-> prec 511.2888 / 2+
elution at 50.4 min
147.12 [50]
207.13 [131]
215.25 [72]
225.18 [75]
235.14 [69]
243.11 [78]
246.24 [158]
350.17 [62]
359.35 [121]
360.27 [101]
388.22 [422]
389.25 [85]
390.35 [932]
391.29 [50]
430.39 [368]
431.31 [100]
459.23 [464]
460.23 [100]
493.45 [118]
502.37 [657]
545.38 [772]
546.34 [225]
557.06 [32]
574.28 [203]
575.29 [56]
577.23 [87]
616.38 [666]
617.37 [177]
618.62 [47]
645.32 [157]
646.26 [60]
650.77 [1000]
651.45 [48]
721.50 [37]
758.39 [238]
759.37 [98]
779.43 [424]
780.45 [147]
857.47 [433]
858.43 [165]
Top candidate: ELYADALVK - very strong
Modifications: none
Monoisotopic mass: 1020.5492 Da
Backbone bonds with an ion: 7 of 8
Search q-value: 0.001
Measured neutral mass: 1020.563 Da
Order taken from the database: E1-L2
Matched peaks:
390.35 y7^2
545.38 y5
616.38 y6
502.37 precursor-18^2
459.23 b4-18
857.47 b8-18
779.43 y7
388.22 b3-18
430.39 y4
758.39 b7-18
546.34 y5 13C
574.28 b5-18
617.37 y6 13C
858.43 b8-18 13C
246.24 y2
645.32 b6-18
780.45 y7 13C
359.35 y3
460.23 b4-18 13C
431.31 y4 13C
759.37 b7-18 13C
389.25 b3-18 13C
243.11 b2
225.18 b2-18
215.25 a2
646.26 b6-18 13C
147.12 y1

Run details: For digestion, trypsin was used. Instrument: Orbitrap Fusion, CID. Fragments were measured at unit resolution, so match them within 0.5 m/z.